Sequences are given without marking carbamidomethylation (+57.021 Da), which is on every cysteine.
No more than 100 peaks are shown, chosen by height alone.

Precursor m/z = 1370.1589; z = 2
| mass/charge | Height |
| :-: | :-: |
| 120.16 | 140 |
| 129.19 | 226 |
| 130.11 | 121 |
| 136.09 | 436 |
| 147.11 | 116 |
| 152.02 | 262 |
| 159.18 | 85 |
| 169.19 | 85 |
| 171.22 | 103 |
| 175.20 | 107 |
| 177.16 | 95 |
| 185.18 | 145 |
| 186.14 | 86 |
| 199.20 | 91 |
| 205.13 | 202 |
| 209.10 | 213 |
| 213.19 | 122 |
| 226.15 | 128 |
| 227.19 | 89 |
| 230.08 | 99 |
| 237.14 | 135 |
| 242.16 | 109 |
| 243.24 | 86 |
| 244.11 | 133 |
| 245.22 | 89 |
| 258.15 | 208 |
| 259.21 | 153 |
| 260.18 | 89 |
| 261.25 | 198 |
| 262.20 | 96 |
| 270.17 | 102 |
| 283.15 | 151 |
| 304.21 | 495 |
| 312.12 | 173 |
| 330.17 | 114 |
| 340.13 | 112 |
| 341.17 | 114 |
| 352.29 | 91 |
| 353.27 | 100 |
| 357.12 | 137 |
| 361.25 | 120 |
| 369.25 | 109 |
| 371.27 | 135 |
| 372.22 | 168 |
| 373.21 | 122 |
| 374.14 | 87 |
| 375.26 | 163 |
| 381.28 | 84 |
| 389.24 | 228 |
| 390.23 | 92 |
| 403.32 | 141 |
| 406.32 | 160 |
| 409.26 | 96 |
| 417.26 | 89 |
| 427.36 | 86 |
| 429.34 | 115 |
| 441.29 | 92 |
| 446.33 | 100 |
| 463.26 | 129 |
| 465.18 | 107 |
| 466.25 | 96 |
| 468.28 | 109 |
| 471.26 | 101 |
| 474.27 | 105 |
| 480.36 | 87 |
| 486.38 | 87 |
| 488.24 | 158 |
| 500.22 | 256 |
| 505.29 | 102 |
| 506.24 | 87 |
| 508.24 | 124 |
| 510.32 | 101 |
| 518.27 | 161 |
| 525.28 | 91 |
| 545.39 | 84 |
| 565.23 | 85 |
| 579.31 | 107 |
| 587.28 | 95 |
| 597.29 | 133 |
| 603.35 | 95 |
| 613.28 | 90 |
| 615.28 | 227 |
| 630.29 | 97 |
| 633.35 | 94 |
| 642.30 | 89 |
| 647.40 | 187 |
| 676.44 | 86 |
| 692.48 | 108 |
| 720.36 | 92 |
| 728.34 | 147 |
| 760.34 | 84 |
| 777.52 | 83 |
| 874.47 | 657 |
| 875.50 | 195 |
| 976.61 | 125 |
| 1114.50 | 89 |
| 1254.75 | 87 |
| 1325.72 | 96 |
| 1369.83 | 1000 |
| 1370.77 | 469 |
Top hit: GFVVLGFPCNQFLEQEPGSDEEIK
Reliability: 90%
Other possibilities: none close
Elemental formula: C123H183N29O40S
Calculated mass: 2738.2898 Da
Intensity explained: 29%
Backbone bonds with an ion: 10 of 23
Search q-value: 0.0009
From protein: Thioredoxin/glutathione peroxidase BtuE (btuE, Q8X5V9)
Protein positions: 57-80
Order not fixed by the main ion series: G1-F2, L5-E16, G18-S19
Peak assignments:
- 120.16: imm(F)
- 129.19: y1-H2O+
- 147.11: y1+
- 177.16: a2+
- 205.13: b2+
- 242.16: y2-H2O+
- 260.18: y2+
- 304.21: b3+
- 371.27: y3-H2O+
- 372.22: y3-NH3+
- 375.26: a4+
- 389.24: y3+
- 403.32: b4+
- 518.27: y4+
- 545.39: a6+
- 615.28: y5-H2O+
- 633.35: y5+
- 692.48: a7+
- 720.36: y6+ or b7+
- 760.34: y7-NH3+
- 777.52: y7+
- 874.47: y8+
- 875.50: y8+ M+1
- 1114.50: y10-NH3+

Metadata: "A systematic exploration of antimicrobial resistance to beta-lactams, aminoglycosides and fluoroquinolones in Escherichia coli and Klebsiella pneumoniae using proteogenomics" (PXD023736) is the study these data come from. In terms of species, the sample is from Escherichia coli. Experimental condition: material: cell pellet; medium: Mueller-Hinton II broth; time: overnight culture. Digestion: trypsin. Data were collected with HCD fragmentation on Orbitrap Fusion Lumos. MS2 resolution: low (0.5 m/z tolerance).